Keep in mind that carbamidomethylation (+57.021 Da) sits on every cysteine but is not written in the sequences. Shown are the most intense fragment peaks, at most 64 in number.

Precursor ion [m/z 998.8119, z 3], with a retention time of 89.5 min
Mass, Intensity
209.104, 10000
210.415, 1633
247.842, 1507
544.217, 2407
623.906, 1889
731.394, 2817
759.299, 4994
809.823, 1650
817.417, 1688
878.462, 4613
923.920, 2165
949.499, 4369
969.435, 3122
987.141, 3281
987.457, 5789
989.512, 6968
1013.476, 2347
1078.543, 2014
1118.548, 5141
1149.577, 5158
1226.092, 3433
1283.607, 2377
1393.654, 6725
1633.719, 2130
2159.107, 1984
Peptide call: AHGYDTNPIGGYDKENIAEAFGLEKER [fairly confident, 90%]
Calculated mass: 2993.4155 Da; Precursor error: -0.6 ppm; Protein match: Dehydrogenase (BATR1942_00615, A0ABM5LTB2); Residues: 155-181; Observed mass: 2993.414 Da
Peaks accounted for: 209.10 (b2); 544.22 (b5); 731.39 (y6); 759.30 (b7); 817.42 (y14 2+); 878.46 (y7); 949.50 (y8); 969.44 (b9); 1013.48 (y18 2+); 1078.54 (y9); 1118.55 (y20 2+); 1149.58 (y10); 1226.09 (y22 2+); 1283.61 (y23 2+); 1393.65 (y25 2+)

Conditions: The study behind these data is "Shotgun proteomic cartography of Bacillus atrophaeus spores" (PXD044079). Sample species: Bacillus atrophaeus ATCC 9372. The sample: strain: ATCC 9372; material: spores; extract: SDS-PAGE single band, trypsin digest. Peptides were generated by digestion with trypsin. Measurements were performed with Q Exactive HF as the instrument.